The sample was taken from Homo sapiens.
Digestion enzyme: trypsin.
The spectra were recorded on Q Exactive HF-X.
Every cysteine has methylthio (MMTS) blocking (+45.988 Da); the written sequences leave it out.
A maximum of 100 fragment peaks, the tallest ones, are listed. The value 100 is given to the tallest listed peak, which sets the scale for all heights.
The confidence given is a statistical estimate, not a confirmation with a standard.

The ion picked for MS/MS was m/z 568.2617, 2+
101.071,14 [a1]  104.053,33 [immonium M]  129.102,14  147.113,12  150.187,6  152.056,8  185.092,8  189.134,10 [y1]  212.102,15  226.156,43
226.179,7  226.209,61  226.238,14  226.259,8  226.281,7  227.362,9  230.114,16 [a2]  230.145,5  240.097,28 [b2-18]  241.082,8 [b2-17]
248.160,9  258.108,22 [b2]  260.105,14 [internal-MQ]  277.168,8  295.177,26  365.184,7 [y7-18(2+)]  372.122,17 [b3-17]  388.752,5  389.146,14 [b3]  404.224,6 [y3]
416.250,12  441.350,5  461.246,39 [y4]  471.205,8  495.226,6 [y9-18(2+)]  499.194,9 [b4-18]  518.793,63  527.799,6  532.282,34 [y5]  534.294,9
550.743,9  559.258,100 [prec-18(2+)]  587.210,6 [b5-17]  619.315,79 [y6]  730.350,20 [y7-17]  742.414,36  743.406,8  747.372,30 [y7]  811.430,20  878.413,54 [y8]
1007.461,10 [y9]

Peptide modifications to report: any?
Yes. Modification entry: methylation on R10.

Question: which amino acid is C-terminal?
Arginine (R).

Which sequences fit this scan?
1) QEMQSAGSQR[+14.0157] (confidence 0.90)

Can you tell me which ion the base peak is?
Ion: prec-18(2+). m/z: 559.258. Corresponds to the whole peptide after loss of water.

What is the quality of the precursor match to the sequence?
The calculated m/z equals 568.2617; accordingly, the error equals +0.1 ppm.

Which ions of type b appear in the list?
b2 and b3.

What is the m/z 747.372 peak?
Ion: y7. m/z: 747.372. Corresponds to the last 7 residues (QSAGSQR), charge 1+.